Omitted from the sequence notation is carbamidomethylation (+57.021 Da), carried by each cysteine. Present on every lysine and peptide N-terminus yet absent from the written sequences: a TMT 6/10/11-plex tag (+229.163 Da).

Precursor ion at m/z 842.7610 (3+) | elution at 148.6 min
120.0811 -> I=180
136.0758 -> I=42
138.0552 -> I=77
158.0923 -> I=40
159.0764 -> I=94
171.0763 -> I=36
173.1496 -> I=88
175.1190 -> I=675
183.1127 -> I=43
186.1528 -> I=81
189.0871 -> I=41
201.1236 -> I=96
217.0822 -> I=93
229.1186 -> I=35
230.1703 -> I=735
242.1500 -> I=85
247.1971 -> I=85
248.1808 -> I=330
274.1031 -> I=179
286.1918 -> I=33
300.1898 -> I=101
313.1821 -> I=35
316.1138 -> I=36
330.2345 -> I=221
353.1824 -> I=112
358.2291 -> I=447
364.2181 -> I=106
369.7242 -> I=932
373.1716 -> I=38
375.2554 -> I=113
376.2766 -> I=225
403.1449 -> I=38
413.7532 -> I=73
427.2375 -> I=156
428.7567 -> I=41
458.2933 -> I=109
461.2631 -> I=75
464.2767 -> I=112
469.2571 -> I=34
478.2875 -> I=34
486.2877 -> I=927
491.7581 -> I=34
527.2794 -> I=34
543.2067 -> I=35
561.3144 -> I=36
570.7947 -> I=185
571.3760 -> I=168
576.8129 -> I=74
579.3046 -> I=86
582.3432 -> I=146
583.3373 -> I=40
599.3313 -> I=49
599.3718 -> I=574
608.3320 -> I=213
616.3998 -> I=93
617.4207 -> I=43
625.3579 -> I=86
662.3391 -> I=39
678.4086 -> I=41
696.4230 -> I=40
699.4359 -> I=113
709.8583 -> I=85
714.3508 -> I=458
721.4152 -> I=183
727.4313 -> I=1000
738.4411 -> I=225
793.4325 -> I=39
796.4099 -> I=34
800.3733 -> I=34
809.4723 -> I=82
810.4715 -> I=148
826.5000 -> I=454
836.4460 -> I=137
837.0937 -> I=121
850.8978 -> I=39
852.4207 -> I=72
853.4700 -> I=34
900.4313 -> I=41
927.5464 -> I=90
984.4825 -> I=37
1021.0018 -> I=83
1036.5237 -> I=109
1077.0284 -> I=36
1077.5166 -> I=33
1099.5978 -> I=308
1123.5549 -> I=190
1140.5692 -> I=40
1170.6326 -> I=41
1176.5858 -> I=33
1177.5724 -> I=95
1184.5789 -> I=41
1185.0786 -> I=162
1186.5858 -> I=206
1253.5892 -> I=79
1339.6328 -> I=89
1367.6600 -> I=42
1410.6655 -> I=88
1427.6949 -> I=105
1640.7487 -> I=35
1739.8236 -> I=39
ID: QQLQVTGDASESAEDIFFRR
Estimated confidence: very strong
Modified residues: only the fixed ones
Elemental formula: C106[13C]4H173N30[15N]O37
Monoisotopic mass: 2525.2713 Da
Precursor mass error: -4.0 ppm
Bonds covered: 16 of 19
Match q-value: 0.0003
Protein match: Splicing factor Cactin (CACTIN, Q8WUQ7)
Location: 590-609
Observed mass: 2525.261 Da
Residues whose order the peaks leave open: G7-D8, S10-E11, F18-R19
Assigned peaks: 175.1190 -> y1 | 478.2875 -> y3 | 625.3579 -> y4 | 313.1821 -> y4²⁺ | 738.4411 -> y5 | 369.7242 -> y5²⁺ | 853.4700 -> y6 | 427.2375 -> y6²⁺ | 491.7581 -> y7²⁺ | 527.2794 -> y8²⁺ | 570.7947 -> y9²⁺ | 1427.6949 -> y12 | 714.3508 -> y12²⁺ | 800.3733 -> y14²⁺ | 850.8978 -> y15²⁺ | 900.4313 -> y16²⁺ | 1021.0018 -> y18²⁺ | 358.2291 -> b1 | 486.2877 -> b2 | 599.3718 -> b3 | 727.4313 -> b4 | 826.5000 -> b5 | 927.5464 -> b6 | 1099.5978 -> b8 | 1170.6326 -> b9 | 1176.5858 -> b19²⁺ | 158.0923 -> y1-NH3 | 461.2631 -> y3-NH3 | 608.3320 -> y4-NH3 | 721.4152 -> y5-NH3 | 836.4460 -> y6-NH3 | 1036.5237 -> y8-NH3 | 1123.5549 -> y9-NH3 | 1339.6328 -> y11-NH3 | 1410.6655 -> y12-NH3 | 469.2571 -> b2-NH3 | 582.3432 -> b3-NH3 | 809.4723 -> b5-NH3 | 330.2345 -> a1 | 458.2933 -> a2 | 571.3760 -> a3 | 699.4359 -> a4 | 837.0937 -> precursor-NH3³⁺ | 159.0764 -> internal-TG | 183.1127 -> internal-VT-H2O | 189.0871 -> internal-SE-CO | 201.1236 -> internal-VT | 217.0822 -> internal-SE | 229.1186 -> internal-DI | 242.1500 -> internal-QL | 274.1031 -> internal-TGD | 316.1138 -> internal-AED | 373.1716 -> internal-VTGD | 403.1449 -> internal-DASE | 120.0811 -> imm F | 230.1703 -> tag ion

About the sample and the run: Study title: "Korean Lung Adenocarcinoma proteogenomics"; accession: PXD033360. Taxonomy: Homo sapiens. Sample conditions: material: lung tissue; clinical group: never-smoker lung adenocarcinoma without EGFR or ALK alteration; extract: tryptic peptides, high-pH reversed-phase fraction, global proteome; fraction: 5. Peptides were produced with trypsin as the protease. The mass spectrometer used was Q Exactive, with HCD as the fragmentation method.